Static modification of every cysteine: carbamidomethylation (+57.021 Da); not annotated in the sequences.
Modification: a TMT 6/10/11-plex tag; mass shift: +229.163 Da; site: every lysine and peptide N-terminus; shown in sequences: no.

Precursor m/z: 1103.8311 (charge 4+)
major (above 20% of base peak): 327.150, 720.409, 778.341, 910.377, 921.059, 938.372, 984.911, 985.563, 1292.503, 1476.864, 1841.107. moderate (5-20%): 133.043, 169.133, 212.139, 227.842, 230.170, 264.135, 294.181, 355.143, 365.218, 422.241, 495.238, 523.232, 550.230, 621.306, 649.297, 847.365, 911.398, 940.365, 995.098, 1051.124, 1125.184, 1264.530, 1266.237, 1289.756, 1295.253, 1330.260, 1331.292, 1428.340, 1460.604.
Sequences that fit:
* CCVECPPCPAPPVAGPSVFLFPPKPKDTLMISR: probable
Modifications: only the fixed ones
Molecular formula: C190[13C]12H322N45[15N]3O51S5
Intensity explained: 74%
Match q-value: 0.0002
Protein: Immunoglobulin heavy constant gamma 2 (IGHG2, P01859)
Location: 102-134
Taxon: Homo sapiens
Labelled peaks:
133.04: immonium C(cam)
230.17: cleaved tag
294.18: internal-PPV
355.14: internal-CPP
365.22: internal-APPV
422.24: internal-PPVAG
523.23: internal-PPCPA
550.23: b2
621.31: a3
649.30: b3
720.41: y6
778.34: b4
910.38: a5
921.06: y12^2+
938.37: b5
984.91: y23^3+
1051.12: y14^2+
1266.24: y18^2+
1289.76: y9
1292.50: b8
1330.26: y20^2+
1428.34: y22^2+
1460.60: b10
1476.86: y23^2+
1841.11: y12

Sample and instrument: The origin of the sample is Homo sapiens. Sample details: material: vitreous humor. Proteolysis: trypsin. Measured on Orbitrap Exploris 480 (HCD).